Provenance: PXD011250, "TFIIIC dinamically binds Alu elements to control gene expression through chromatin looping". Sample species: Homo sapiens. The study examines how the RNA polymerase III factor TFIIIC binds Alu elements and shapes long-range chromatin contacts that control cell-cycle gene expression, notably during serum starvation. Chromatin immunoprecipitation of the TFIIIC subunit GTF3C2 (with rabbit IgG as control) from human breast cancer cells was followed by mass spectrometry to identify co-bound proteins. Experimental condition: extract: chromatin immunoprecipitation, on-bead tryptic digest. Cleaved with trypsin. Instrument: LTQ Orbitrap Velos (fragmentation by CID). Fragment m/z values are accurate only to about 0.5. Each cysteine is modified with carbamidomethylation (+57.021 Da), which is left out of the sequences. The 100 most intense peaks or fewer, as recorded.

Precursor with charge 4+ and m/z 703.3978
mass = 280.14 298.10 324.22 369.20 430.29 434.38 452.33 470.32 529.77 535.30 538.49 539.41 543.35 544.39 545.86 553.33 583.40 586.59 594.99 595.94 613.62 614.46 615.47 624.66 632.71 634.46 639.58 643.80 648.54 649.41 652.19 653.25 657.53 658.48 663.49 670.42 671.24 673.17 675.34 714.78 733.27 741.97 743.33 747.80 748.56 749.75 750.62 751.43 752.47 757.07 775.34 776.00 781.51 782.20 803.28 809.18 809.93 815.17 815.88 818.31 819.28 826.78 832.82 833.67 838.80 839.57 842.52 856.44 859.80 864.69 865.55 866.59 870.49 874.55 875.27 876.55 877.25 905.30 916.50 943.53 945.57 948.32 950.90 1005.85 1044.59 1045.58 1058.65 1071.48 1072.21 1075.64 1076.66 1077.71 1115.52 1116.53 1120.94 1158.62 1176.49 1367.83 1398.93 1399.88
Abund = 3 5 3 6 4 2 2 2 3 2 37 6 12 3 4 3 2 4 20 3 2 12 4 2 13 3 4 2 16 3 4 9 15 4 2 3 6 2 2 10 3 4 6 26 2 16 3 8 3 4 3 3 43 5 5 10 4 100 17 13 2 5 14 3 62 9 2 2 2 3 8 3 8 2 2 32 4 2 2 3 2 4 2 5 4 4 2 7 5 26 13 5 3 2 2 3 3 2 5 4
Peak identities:
| m/z | ion |
|---|---|
| 280.14 | b3-H2O |
| 298.10 | b3 |
| 369.20 | b4 |
| 430.29 | y4 |
| 470.32 | b5 |
| 538.49 | y10++ |
| 543.35 | y5 |
| 544.39 | y5 M+1 |
| 553.33 | b6-H2O |
| 594.99 | y11++ |
| 614.46 | y6 |
| 615.47 | y6 M+1 |
| 632.71 | y17+++ |
| 648.54 | b12-H2O++ |
| 657.53 | b12++ |
| 670.42 | b7 |
| 714.78 | y19+++ |
| 747.80 | y20+++ |
| 749.75 | y14++ |
| 751.43 | y7 |
| 752.47 | y7 M+1 |
| 781.51 | y21+++ |
| 815.17 | y22+++ |
| 818.31 | y15++ |
| 838.80 | y23+++ |
| 876.55 | y24+++ |
| 916.50 | b9 |
| 1075.64 | y10 |
| 1076.66 | y10 M+1 |
| 1158.62 | b11-H2O |
| 1398.93 | y13 |
| 1399.88 | y13 M+1 |
Interpretation: SPLATTVMDFIHVPILPLNHALLAAR
Match probability: 0.99
Modified residues: none; Calculated mass: 2809.5677 Da; Mass error: -2.0 ppm; Share of listed intensity explained: 66%; Backbone bonds with an ion: 16 of 25; Organism: Homo sapiens; Neutral mass: 2809.562 Da